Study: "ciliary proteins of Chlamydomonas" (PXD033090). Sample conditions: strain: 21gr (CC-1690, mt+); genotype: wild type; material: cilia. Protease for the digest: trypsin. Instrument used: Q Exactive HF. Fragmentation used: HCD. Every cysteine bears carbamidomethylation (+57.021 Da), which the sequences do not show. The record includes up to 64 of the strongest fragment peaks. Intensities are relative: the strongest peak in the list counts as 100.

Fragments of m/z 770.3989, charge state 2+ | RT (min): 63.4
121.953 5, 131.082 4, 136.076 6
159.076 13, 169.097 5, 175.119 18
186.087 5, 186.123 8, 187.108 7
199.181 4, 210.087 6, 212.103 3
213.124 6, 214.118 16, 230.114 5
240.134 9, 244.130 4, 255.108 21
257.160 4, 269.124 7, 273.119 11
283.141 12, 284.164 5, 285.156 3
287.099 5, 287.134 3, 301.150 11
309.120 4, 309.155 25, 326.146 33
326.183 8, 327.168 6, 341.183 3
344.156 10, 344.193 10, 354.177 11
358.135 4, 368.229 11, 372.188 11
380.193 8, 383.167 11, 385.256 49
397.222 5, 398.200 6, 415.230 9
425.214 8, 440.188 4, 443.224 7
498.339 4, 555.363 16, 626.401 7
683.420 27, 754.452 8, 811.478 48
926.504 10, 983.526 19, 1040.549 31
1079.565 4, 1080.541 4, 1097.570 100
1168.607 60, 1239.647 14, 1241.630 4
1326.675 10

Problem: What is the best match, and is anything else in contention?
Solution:
* GGVSAAGGGDGAGAGLPLR [99%]

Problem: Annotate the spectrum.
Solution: 131.082: SA-CO internal, 159.076: SA internal, 169.097: VS-H2O internal, 175.119: y1, 186.087: AGG internal, 186.123: a3, 187.108: VS internal, 212.103: SAA-H2O internal, 214.118: b3, 230.114: SAA internal, 244.130: GVS internal, 283.141: b4-H2O, 287.099: GGGD internal, 287.134: SAAG internal, 301.150: b4, 344.193: a5, 354.177: b5-H2O, 368.229: y3-NH3, 372.188: b5, 385.256: y3, 415.230: a6, 425.214: b6-H2O, 443.224: b6, 498.339: y4, 555.363: y5, 626.401: y6, 683.420: y7, 754.452: y8, 811.478: y9, 926.504: y10, 983.526: y11, 1040.549: y12, 1079.565: y13-H2O, 1080.541: y13-NH3, 1097.570: y13, 1168.607: y14, 1239.647: y15, 1326.675: y16

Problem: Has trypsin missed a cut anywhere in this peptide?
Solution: No, none.